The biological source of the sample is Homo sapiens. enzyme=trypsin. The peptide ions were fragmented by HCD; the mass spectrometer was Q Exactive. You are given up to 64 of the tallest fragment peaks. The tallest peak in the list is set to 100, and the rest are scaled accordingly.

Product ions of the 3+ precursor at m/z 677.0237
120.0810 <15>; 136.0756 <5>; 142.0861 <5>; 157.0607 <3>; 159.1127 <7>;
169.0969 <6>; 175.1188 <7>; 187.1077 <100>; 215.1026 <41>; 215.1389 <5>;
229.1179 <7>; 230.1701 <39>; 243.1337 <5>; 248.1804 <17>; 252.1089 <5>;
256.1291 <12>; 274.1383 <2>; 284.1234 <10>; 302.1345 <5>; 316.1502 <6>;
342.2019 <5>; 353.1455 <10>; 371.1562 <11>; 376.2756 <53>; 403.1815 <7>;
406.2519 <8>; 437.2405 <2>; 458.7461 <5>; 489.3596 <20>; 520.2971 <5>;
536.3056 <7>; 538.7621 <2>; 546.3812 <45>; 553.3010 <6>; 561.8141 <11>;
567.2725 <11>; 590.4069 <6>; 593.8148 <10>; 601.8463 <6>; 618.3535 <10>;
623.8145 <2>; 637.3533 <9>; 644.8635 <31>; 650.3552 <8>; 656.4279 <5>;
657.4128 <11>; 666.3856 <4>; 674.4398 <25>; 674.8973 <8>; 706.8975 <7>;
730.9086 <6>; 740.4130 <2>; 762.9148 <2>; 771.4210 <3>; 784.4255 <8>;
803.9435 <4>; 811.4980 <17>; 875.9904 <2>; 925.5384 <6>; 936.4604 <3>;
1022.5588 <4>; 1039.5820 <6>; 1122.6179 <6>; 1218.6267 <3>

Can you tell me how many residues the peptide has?
Number of residues: 16.

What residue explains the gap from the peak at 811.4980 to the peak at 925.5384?
The match is asparagine (N): gap 114.0404, residue mass 114.0429.

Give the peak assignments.
  187.1077 a2
  215.1026 b2
  215.1389 int. EL-CO
  229.1179 int. VE
  230.1701 whole tag
  243.1337 int. EL
  252.1089 int. NH
  274.1383 a3
  284.1234 b3-H2O
  302.1345 b3
  316.1502 int. SVE
  342.2019 int. VEL
  371.1562 b4-H2O
  376.2756 y1
  403.1815 int. SSVE
  406.2519 y5 2+
  489.3596 y2
  520.2971 y7 2+
  546.3812 y3
  561.8141 y8-CH4SO 2+
  593.8148 y8 2+
  618.3535 y9-CH4SO 2+
  650.3552 y9 2+
  656.4279 y4-H2O
  657.4128 y4-NH3
  674.4398 y4
  674.8973 y10-CH4SO 2+
  706.8975 y10 2+
  771.4210 y11 2+
  811.4980 y5
  925.5384 y6
  1022.5588 y7-NH3
  1039.5820 y7
  1122.6179 y8-CH4SO

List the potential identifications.
1. DVSSVELLM[Oxidation]NNHQGIK[TMT6plex] (99%)

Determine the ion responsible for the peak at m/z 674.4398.
The ion y4 gives the peak at m/z 674.4398; it corresponds to the last 4 residues (QGIK), charge 1+.